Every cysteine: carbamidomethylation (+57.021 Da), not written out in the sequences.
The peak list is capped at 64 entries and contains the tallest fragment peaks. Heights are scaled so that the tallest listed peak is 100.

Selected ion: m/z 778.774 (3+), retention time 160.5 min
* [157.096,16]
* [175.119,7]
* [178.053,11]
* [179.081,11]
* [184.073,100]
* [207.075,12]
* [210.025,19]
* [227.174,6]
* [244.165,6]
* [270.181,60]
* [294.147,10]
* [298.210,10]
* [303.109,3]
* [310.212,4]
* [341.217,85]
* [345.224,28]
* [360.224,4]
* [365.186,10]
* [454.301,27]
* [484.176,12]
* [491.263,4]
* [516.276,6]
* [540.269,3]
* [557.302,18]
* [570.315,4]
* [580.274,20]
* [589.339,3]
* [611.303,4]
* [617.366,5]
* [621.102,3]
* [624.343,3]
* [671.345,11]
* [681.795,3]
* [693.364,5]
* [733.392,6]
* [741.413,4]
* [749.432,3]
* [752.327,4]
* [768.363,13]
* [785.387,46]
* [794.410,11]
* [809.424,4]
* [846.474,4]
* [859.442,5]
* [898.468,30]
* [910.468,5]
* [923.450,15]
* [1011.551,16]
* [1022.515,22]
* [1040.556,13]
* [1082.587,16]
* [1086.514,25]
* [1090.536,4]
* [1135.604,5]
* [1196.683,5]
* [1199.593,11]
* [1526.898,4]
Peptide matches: {"LTINGEILGEVLAILNNPDGLR": "90%"}
PTMs: none
Molecular formula: C103H176N28O33
Theoretical neutral mass: 2333.2955 Da
Bond coverage: 10 of 21
Protein match: Complement C5 isoform X1 (c5, A0A1S3PRG9)
Protein positions: 992-1013
Species: Salmo salar
Termini: one end was not made by the enzyme
Fragment matches:
  175.119 y_1
  298.210 internal LAI
  310.212 b_3-H2O
  341.217 internal ILN
  345.224 y_3
  540.269 y_5-NH3
  557.302 y_5
  589.339 y_11-H2O^2
  611.303 b_6-NH3
  671.345 y_6
  741.413 b_7
  768.363 y_7-NH3
  785.387 y_7
  898.468 y_8
  1011.551 y_9
  1040.556 b_10
  1082.587 y_10

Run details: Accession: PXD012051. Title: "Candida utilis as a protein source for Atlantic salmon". The sample was obtained from Salmo salar. Experimental condition: material: blood plasma. The enzyme used for digestion was trypsin. Spectra were acquired on Q Exactive.